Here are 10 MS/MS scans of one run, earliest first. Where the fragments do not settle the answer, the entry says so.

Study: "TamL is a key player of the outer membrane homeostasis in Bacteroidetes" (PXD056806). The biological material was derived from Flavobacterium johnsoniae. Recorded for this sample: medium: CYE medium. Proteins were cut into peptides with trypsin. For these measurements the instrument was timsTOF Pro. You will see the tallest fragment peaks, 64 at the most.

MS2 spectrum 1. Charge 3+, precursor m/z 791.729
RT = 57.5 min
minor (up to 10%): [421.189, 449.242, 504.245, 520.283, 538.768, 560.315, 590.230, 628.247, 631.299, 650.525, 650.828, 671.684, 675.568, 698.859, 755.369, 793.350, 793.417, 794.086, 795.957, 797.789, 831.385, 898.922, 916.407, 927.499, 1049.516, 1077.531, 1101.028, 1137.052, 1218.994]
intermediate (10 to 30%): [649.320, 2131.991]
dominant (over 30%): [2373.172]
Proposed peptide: LKGFNAC[+57.0215]WVPGTDHASIATEAK
Confidence: possible, 60%
Explained peaks: 538.77 -> b9++ | 560.32 -> b5 | 649.32 -> y13++ | 698.86 -> y14++ | 898.92 -> y17-NH3++ | 927.50 -> y9 | 2131.99 -> y20 | 2373.17 -> p

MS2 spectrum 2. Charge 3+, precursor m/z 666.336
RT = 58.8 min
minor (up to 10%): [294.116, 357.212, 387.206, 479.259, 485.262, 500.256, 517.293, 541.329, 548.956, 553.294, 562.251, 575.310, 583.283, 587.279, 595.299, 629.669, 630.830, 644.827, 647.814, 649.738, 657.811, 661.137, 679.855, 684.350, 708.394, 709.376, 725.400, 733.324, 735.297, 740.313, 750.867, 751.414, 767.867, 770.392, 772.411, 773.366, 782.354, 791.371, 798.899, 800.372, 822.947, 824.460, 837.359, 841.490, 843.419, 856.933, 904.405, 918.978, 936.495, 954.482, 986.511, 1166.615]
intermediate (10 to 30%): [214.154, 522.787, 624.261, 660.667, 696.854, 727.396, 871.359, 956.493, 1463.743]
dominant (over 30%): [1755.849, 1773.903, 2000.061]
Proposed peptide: QIYEAPEYYLWTHKR
Confidence: probable, 90%
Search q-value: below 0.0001
Explained peaks: 214.15 -> a2 | 387.21 -> b3-H2O | 541.33 -> y4 | 587.28 -> b5-H2O | 660.67 -> p-NH3+++ | 696.85 -> y10++ | 709.38 -> y5-H2O | 727.40 -> y5 | 986.51 -> y7-NH3 | 1166.62 -> y8 | 1463.74 -> y11 | 1755.85 -> y13

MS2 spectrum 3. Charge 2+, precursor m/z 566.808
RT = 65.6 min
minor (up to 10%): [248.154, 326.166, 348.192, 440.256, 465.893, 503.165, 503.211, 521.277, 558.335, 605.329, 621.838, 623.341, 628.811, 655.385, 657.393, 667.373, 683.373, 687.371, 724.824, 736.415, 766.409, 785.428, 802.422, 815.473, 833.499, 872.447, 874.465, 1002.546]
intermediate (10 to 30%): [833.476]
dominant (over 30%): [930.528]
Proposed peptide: MAPPIEVFTK
Confidence: probable, 90%
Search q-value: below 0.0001
Explained peaks: 348.19 -> int(VFT) | 605.33 -> y5-H2O | 623.34 -> y5 | 683.37 -> int(PPIEVF) | 687.37 -> int(PIEVFT) | 736.42 -> y6 | 815.47 -> y7-H2O | 833.48 -> y7 | 930.53 -> y8

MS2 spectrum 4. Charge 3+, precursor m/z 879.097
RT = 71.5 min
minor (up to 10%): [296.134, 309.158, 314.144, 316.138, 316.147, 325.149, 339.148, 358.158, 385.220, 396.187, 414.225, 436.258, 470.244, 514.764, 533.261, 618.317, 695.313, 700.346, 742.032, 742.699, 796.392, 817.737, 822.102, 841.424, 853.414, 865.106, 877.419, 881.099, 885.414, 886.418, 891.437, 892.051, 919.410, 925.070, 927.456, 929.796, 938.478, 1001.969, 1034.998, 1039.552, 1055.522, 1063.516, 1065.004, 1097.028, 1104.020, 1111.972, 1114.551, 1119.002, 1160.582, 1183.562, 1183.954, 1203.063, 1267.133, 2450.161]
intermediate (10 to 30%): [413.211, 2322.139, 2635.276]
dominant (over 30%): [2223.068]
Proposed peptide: NAGAVPC[+57.0215]VLYGGNQAVHFSADAAAFK
Confidence: probable, 90%
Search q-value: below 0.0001
Explained peaks: 296.13 -> b4-H2O | 314.14 -> b4 | 385.22 -> a5 | 396.19 -> b5-NH3 | 413.21 -> b5 | 436.26 -> y4 | 470.24 -> int(PC[+57.0215]VL) | 877.42 -> y17++ | 927.46 -> y9 | 1063.52 -> y20++ | 1065.00 -> b21++ | 2223.07 -> y21 | 2322.14 -> y22 | 2450.16 -> y24 | 2635.28 -> p

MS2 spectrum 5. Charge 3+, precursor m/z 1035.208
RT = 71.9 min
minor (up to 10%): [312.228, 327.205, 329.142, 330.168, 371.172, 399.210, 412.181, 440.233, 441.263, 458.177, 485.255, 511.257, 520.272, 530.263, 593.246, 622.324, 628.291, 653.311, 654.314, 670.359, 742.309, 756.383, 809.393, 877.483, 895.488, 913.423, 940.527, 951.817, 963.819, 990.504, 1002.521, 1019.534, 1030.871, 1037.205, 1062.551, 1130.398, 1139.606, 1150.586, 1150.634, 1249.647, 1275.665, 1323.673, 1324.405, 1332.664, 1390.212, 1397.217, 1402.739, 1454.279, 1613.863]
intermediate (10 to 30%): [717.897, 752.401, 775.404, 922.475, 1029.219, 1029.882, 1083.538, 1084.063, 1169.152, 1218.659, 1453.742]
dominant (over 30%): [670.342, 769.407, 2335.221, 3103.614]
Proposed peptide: VVIEDNVGIGALC[+57.0215]TIDKGVTGDTTIKEGTK
Confidence: probable, 90%
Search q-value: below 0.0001
Explained peaks: 312.23 -> b3 | 330.17 -> int(TID) | 441.26 -> b4 | 653.31 -> b6-NH3 | 670.34 -> b6 | 717.90 -> y14++ | 769.41 -> b7 | 775.40 -> y15++ | 809.39 -> b8-NH3 | 877.48 -> y8 | 922.48 -> b9-NH3 | 1019.53 -> b20-NH3++ | 1029.22 -> p-H2O+++ | 1139.61 -> y22++ | 1150.59 -> y11 | 1249.65 -> y12 | 1323.67 -> b13-NH3 | 2335.22 -> y23 | 3103.61 -> p

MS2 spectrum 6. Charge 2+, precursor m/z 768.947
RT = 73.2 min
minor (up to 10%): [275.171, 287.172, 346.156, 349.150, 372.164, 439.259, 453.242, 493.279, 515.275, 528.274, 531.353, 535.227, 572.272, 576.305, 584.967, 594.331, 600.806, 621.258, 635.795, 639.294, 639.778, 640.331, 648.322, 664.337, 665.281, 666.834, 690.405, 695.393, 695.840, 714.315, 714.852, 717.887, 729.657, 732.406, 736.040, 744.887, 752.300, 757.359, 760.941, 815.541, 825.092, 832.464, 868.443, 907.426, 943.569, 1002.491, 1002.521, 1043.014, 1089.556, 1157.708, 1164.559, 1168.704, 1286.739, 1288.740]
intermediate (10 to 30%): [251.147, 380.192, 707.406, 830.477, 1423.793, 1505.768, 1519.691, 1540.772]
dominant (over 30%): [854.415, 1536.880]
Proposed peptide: LHEITIPTLMIGAK
Confidence: confident, 99%
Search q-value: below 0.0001
Explained peaks: 251.15 -> b2 | 275.17 -> y3 | 380.19 -> b3 | 493.28 -> b4 | 576.31 -> b5-H2O | 594.33 -> b5 | 707.41 -> b6 | 830.48 -> y8 | 943.57 -> y9 | 1157.71 -> y11 | 1286.74 -> y12 | 1423.79 -> y13 | 1536.88 -> p
Apparently also in the isolation window: WGQYFPNFGTYR/2 at m/z 768.36, with 372.16 -> b3 | 535.23 -> b4 | 757.36 -> y6 | 854.42 -> y7

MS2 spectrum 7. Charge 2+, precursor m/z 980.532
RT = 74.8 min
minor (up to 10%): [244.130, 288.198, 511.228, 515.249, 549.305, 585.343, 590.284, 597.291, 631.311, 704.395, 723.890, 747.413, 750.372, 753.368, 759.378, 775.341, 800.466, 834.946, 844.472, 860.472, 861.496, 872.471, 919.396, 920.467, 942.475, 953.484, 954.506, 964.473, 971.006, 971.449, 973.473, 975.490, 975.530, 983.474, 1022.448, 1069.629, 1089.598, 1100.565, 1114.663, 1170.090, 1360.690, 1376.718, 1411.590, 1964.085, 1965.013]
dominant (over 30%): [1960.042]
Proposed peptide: DKINLYIDLIQNNDIR
Confidence: probable, 90%
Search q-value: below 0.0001
Explained peaks: 244.13 -> b2 | 288.20 -> y2 | 631.31 -> y5 | 747.41 -> b6 | 759.38 -> y6 | 860.47 -> b7 | 872.47 -> y7 | 975.53 -> b8 | 1100.57 -> y9 | 1376.72 -> y11 | 1960.04 -> p

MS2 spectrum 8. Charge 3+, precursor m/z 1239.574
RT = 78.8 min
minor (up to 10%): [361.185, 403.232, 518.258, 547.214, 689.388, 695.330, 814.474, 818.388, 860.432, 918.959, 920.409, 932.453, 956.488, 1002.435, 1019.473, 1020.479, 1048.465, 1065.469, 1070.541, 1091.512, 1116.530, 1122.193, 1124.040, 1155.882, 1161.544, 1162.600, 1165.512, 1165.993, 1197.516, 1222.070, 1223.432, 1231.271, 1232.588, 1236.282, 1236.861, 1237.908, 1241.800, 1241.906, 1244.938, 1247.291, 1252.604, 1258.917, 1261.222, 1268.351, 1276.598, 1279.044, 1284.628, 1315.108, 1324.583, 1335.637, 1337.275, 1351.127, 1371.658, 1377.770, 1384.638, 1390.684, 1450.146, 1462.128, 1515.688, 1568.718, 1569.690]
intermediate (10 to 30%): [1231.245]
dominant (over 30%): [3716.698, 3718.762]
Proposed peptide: KINQPGYDDPTEDFAFNVFELDAASNNSVDDIR
Confidence: probable, 90%
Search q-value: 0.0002
Explained peaks: 403.23 -> y3 | 518.26 -> y4 | 695.33 -> y13++ | 818.39 -> y7 | 932.45 -> y8 | 1002.44 -> y9-NH3 | 1019.47 -> y9 | 1091.51 -> b19-NH3++ | 1161.54 -> y11 | 1276.60 -> y12 | 1371.66 -> y13-H2O | 1384.64 -> b25-NH3++ | 1450.15 -> b26++ | 1568.72 -> y28++ | 3716.70 -> p

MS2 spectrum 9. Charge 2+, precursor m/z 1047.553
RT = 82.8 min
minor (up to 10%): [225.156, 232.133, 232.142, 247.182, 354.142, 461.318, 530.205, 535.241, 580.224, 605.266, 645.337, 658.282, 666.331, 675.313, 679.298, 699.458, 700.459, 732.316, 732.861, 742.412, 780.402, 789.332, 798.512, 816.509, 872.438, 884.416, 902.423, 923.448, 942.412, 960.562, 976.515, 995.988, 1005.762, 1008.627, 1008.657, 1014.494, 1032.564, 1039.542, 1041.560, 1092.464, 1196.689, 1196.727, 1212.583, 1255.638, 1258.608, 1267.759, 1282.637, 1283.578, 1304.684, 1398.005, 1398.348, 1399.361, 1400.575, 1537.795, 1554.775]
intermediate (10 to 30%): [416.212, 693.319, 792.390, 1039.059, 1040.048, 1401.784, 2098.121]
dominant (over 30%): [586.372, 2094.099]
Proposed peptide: ASYSGNIVLDNFNIGALLGR
Confidence: probable, 90%
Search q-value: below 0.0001
Explained peaks: 232.14 -> y2 | 586.37 -> y6 | 675.31 -> b7-H2O | 693.32 -> b7 | 699.46 -> y7 | 792.39 -> b8 | 960.56 -> y9 | 1039.06 -> p-NH3++ | 1401.78 -> y13 | 2094.10 -> p

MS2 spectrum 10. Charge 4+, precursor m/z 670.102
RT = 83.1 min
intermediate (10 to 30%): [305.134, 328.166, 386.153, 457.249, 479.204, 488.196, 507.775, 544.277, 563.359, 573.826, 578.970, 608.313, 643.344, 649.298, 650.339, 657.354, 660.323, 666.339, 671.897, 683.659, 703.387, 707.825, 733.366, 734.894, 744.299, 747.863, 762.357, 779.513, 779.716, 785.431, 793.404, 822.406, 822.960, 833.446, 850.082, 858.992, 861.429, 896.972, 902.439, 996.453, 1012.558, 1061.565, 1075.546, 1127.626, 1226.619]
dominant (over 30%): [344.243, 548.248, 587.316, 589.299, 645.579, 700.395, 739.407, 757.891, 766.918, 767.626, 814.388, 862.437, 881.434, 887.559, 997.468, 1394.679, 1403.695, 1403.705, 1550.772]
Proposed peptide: ILHIDFFQLFDDKEITMEVPVK
Confidence: possible, 60%
Explained peaks: 507.78 -> b8++ | 739.41 -> b6 | 785.43 -> y7-H2O | 881.43 -> b14++ | 1127.63 -> b9 | 1403.71 -> y12 | 1550.77 -> y13